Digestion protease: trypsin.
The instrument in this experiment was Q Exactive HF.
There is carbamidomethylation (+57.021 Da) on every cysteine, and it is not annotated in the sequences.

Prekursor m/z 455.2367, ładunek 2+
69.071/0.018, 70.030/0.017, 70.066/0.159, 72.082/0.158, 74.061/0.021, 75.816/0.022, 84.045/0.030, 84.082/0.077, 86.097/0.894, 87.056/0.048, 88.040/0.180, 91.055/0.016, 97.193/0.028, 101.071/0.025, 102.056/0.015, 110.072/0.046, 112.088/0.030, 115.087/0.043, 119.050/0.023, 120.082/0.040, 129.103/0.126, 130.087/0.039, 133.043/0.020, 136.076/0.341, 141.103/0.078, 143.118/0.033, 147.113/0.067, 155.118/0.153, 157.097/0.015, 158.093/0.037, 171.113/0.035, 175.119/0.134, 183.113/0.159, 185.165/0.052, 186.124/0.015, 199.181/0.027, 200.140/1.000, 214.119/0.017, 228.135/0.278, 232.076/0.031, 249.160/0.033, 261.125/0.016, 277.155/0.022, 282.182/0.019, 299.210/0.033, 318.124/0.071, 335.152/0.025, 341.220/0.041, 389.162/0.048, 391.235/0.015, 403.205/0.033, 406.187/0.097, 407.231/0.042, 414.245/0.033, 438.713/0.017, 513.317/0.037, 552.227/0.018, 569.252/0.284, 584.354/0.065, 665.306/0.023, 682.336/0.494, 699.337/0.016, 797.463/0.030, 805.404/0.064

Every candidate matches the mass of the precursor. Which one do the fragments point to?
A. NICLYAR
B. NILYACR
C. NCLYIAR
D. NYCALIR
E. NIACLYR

Answer: B
b and y ions that find a matching peak: 3 for A, 7 for B, 1 for C, 1 for D and 3 for E.

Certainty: 0.98
Fragment matches: 200.140 is a2+; 86.097 is immonium L/I; 682.336 is y5+; 136.076 is immonium Y; 569.252 is y4+; 228.135 is b2+; 175.119 is y1+; 406.187 is y3+; 318.124 is y2-NH3+; 389.162 is y3-NH3+; 87.056 is a1+; 341.220 is b3+; 158.093 is y1-NH3+; 249.160 is int. LY-CO; 232.076 is int. AC; 112.088 is immonium R-NH3; 335.152 is y2+; 665.306 is y5-NH3+; 277.155 is int. LY; 133.043 is immonium C(cam); 552.227 is y4-NH3+